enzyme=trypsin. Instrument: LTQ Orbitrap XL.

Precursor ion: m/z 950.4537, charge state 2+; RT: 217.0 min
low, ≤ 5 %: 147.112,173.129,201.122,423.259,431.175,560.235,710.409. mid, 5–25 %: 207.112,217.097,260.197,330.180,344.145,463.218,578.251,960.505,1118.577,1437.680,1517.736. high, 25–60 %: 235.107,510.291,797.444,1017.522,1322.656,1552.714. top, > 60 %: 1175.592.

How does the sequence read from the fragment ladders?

The precursor at m/z 950.4537 with charge 2+ has a neutral mass of 1898.893 Da.

y series, read from the C-terminus, starting from water plus a proton (19.018):
y1 147.112: +128.094 = K
y2 260.197: +113.085 = L/I
y3 423.259: +163.062 = Y
y4 510.291: +87.032 = S
y6 710.409: +200.118 = perhaps L/I + S, or T + V (order unknown)
y7 797.444: +87.035 = S
y8 960.505: +163.061 = Y
y9 1017.522: +57.017 = G
y10 1118.577: +101.055 = T
y11 1175.592: +57.015 = G
y12 1322.656: +147.064 = F
y13 1437.680: +115.024 = D
y14 1552.714: +115.034 = D
Step from the last y ion to MH+: 347.19 = a gap that this step does not resolve

With a proton (1.007) as the starting point, the b ladder from the N-terminus reads:
b2 235.107: +234.100 = perhaps A + Y, or F + S, or H + P (order unknown)
b4 463.218: +228.111 = perhaps D + L/I, or E + V, or M + P (order unknown)
b5 578.251: +115.033 = D

Across the two ladders, b 235.107 to the complement of y 1552.714: 113.09 = L/I

The steps fix <234.100>LDDFGTGYS<200.118>SYLK, where a mass stands for residues that they leave open. L = Leu or Ile.

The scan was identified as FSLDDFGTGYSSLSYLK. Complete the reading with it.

Gap 234.100 -> FS (234.100)
Gap 200.118 -> SL (200.116)
Total: 1898.894 Da calculated, 1898.893 Da from the precursor.

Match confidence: 0.99
Peak labels:
y1: 147.112
int. SL-CO: 173.129
int. SL: 201.122
a2: 207.112
b2-H2O: 217.097
b2: 235.107
y2: 260.197
b3-H2O: 330.180
int. LDD: 344.145
y3: 423.259
int. SLDD: 431.175
b4: 463.218
y4: 510.291
b5-H2O: 560.235
b5: 578.251
y6: 710.409
y7: 797.444
y8: 960.505
y9: 1017.522
y10: 1118.577
y11: 1175.592
y12: 1322.656
y13: 1437.680
y14: 1552.714